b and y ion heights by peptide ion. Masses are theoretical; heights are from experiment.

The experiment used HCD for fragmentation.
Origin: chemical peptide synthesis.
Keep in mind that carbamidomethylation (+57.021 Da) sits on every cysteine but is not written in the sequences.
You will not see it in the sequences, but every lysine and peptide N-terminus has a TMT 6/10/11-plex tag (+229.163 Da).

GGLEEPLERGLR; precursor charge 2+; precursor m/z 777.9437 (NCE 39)
175.119	41	y1
287.192	17	b1
288.203	6	y2
344.213	27	b2
345.224	35	y3
420.756	6	y7(2+)
457.297	27	b3
501.326	22	y4
586.340	70	b4
605.835	14	b9(2+)
606.341	9	y10(2+)
634.346	8	b10(2+)
634.852	8	y11(2+)
690.888	13	b11(2+)
715.382	100	b5
812.435	11	b6
840.505	32	y7
925.519	15	b7
969.548	10	y8
1054.562	15	b8

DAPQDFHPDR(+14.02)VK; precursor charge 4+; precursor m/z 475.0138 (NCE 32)
323.234	8	y3(2+)
332.205	10	y6(3+)
345.197	5	b1
376.276	3	y1
380.748	2	y4(2+)
381.228	11	y7(3+)
416.234	36	b2
419.570	2	y8(3+)
429.274	100	y5(2+)
494.607	3	y10(3+)
497.803	26	y6(2+)
513.287	2	b3
520.754	4	b7(2+)
571.338	13	y7(2+)
628.851	21	y8(2+)
641.346	3	b4
692.880	4	y9(2+)
741.407	1	y10(2+)
756.373	23	b5
857.541	1	y5
903.441	6	b6

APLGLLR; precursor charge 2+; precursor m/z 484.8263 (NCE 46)
175.119	99	y1
286.200	1	y5(2+)
288.203	9	y2
301.207	91	b1
398.260	13	b2
401.287	3	y3
458.309	11	y4
511.344	25	b3
568.366	100	b4
571.393	8	y5
668.445	29	y6
681.450	13	b5

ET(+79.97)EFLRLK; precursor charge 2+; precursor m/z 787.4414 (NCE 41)
359.213	90	b1
376.276	100	y1
379.776	5	y4(2+)
453.310	38	y5(2+)
489.360	82	y2
517.832	32	y6(2+)
540.227	3	b2
645.461	16	y3
669.269	3	b3
758.545	13	y4
905.613	38	y5
1034.656	30	y6